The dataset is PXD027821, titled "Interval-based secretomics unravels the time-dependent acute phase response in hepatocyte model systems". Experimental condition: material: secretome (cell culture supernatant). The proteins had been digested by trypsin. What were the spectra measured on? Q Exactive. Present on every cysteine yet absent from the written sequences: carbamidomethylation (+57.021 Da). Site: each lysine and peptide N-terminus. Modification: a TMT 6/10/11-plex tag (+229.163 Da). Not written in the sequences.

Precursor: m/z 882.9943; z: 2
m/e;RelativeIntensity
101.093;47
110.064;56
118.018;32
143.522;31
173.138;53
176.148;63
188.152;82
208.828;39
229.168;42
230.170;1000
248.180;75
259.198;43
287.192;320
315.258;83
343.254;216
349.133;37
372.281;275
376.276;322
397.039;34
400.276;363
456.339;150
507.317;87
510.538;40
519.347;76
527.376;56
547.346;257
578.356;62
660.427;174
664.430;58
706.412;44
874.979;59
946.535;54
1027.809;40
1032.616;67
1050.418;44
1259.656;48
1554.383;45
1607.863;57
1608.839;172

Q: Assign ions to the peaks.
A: {"230.170": "tag ion", "400.276": "b(2)", "376.276": "y(1)", "287.192": "b(1)", "372.281": "a(2)", "547.346": "b(3)", "660.427": "b(4)", "507.317": "y(2)", "519.347": "a(3)", "578.356": "y(3)", "706.412": "y(4)", "259.198": "a(1)"}

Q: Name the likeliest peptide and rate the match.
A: GIFLGNNNQAMK
Estimated probability: 99%

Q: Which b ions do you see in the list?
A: b1, b2, b3 and b4.